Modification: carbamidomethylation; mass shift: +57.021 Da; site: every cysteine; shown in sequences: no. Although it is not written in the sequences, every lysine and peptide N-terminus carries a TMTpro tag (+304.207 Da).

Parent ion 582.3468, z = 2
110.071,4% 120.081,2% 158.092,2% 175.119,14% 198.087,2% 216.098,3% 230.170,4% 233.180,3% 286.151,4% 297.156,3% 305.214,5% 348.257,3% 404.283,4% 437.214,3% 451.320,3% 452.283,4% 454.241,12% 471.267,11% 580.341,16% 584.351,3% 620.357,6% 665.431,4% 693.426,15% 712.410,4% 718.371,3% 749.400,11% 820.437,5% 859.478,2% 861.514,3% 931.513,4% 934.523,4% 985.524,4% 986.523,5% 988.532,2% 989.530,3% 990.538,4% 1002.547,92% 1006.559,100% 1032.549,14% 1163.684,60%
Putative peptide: FQIPAQR
Conf.: 99%
Other candidates: n/a
Monoisotopic mass: 1162.6783 Da; Bond coverage: 5 of 6; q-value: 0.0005; Protein: Phytanoyl-CoA hydroxylase-interacting protein (Phyhip, Q568Z9); Taxon: Rattus norvegicus; Order not shown by the fragments: P4-A5
Peaks accounted for:
175.119  y1
471.267  y4
584.351  y5
712.410  y6
452.283  b1
580.341  b2
693.426  b3
861.514  b5
158.092  y1-NH3
286.151  y2-NH3
454.241  y4-NH3
665.431  a3
1163.684  precursor
297.156  internal-PAQ
120.081  imm(F)
305.214  intact tag

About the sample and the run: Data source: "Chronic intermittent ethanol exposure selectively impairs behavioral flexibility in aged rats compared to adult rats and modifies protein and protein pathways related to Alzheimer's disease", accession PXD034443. The sample under study is from Rattus norvegicus. Conditions of this sample: material: hippocampus; time: aged (70 weeks old at start); tmt mix: ethanol gavage and water gavage rats; fraction: 13. Proteolysis: trypsin. Recorded on Q Exactive HF.